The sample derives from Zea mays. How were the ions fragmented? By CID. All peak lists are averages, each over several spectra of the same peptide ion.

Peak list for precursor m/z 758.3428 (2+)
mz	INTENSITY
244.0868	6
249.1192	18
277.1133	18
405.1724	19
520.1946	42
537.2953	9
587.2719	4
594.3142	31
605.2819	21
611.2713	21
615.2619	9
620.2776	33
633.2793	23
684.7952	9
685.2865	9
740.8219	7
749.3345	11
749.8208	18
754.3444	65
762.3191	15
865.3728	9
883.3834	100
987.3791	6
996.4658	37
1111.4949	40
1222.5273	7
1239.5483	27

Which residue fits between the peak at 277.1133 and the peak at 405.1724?
Gap 128.0591: glutamine (Q), residue mass 128.0586.

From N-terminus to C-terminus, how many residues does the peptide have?
13 residues long.

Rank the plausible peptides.
FEQDIEC(+57.02)GGGYIK 99%

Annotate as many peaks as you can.
internal QD 244.0868
a2 249.1192
b2 277.1133
b3 405.1724
b4 520.1946
y5 537.2953
y6 594.3142
a5 605.2819
y11-H2O²⁺ 611.2713
b5-H2O 615.2619
y11²⁺ 620.2776
b5 633.2793
y12²⁺ 684.7952
y12²⁺ M+1 685.2865
precursor-NH3²⁺ 749.8208
y7 754.3444
b6 762.3191
y8-H2O 865.3728
y8 883.3834
y9 996.4658
y10 1111.4949
y11-NH3 1222.5273
y11 1239.5483

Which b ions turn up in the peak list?
b2, b3, b4, b5 and b6.